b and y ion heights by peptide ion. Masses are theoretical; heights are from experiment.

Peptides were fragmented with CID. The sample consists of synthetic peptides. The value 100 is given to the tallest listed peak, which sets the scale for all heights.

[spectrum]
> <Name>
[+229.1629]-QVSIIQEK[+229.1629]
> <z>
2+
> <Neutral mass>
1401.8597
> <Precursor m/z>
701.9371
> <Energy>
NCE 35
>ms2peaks
358.229(88%) b(1)
373.734(3%) y(4)²⁺
376.276(55%) y(1)
430.276(5%) y(5)²⁺
457.297(56%) b(2)
473.792(2%) y(6)²⁺
505.318(40%) y(2)
523.326(7%) y(7)²⁺
544.329(46%) b(3)
633.377(65%) y(3)
657.413(71%) b(4)
746.461(85%) y(4)
770.497(50%) b(5)
859.545(26%) y(5)
898.556(29%) b(6)
946.577(100%) y(6)
1027.599(41%) b(7)
1045.646(86%) y(7)

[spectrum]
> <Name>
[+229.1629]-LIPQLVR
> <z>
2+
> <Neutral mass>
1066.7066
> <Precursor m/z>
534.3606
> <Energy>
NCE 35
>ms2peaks
175.119(21%) y(1)
274.187(2%) y(2)
343.254(54%) b(1)
387.271(3%) y(3)
456.338(97%) b(2)
515.330(2%) y(4)
553.391(2%) b(3)
612.383(100%) y(5)
681.450(56%) b(4)
725.467(54%) y(6)
794.534(50%) b(5)
893.602(45%) b(6)

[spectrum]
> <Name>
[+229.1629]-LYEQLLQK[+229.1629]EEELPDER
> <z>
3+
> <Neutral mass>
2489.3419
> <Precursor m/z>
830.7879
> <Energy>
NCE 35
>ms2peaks
304.162(23%) y(2)
343.254(2%) b(1)
506.318(2%) b(2)
516.241(3%) y(4)
629.325(7%) y(5)
635.360(4%) b(3)
687.359(2%) y(9)²⁺
737.955(5%) b(8)²⁺
751.388(1%) y(10)²⁺
758.368(3%) y(6)
763.419(3%) b(4)
802.477(9%) b(9)²⁺
807.930(2%) y(11)²⁺
866.998(4%) b(10)²⁺
876.503(3%) b(5)
887.411(2%) y(7)
928.502(3%) y(13)²⁺
931.519(27%) b(11)²⁺
988.061(27%) b(12)²⁺
989.587(11%) b(6)
1016.453(2%) y(8)
1074.555(6%) y(15)²⁺
1094.101(100%) b(14)²⁺
1117.646(2%) b(7)
1158.622(8%) b(15)²⁺